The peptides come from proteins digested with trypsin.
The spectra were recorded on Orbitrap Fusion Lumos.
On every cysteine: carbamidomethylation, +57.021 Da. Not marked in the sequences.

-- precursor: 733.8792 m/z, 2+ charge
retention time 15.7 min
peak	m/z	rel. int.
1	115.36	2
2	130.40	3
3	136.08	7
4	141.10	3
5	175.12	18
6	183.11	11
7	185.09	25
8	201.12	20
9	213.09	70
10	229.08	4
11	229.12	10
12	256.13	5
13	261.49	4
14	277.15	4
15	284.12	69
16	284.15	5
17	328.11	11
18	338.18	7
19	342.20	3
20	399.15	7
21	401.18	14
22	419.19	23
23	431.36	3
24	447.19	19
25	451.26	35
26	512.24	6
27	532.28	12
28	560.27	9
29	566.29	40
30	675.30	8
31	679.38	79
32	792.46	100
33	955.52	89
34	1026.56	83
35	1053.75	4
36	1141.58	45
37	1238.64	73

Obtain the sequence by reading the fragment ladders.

With a charge of 2+, the precursor at m/z 733.8792 amounts to 1465.744 Da as a neutral molecule.

y ions, from the C-terminus, starting at water plus a proton (19.018):
y1 175.12: +156.10 = R
y2 338.18: +163.06 = Y
y3 451.26: +113.08 = L/I
y4 566.29: +115.03 = D
y5 679.38: +113.09 = L/I
y6 792.46: +113.08 = L/I
y7 955.52: +163.06 = Y
y8 1026.56: +71.04 = A
y9 1141.58: +115.02 = D
y10 1238.64: +97.06 = P
Interval from the last y ion to the full peptide (MH+): 228.11 = a gap that could be D + L/I, or E + V, or M + P

The b-ion series, read from the N-terminus, with a start of 1.007 (one proton):
b2 229.12: +228.11 = a gap that could be D + L/I, or E + V, or M + P
b 512.24: +283.12 = a gap that could be P + W
b 675.30: +163.06 = Y

Partial sequence: <228.11>PDAYLLDLYR. Each L may be isoleucine.

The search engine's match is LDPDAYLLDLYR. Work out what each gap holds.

Gap 228.11 -> LD (228.111)
The peptide's calculated mass is 1465.745 Da.

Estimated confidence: 99%
Labelled peaks:
y1	175.12
y2	338.18
y3	451.26
y4	566.29
y5	679.38
y6	792.46
y7	955.52
y8	1026.56
y9	1141.58
y10	1238.64
b2	229.12
b5	512.24
b6	675.30
a2	201.12
int. DP-CO	185.09
int. DP	213.09
int. YL	277.15
int. PDA	284.12
int. DPD	328.11
int. LLD	342.20
int. DPDA	399.15
int. PDAY	447.19
int. PDAYL	560.27
immonium Y	136.08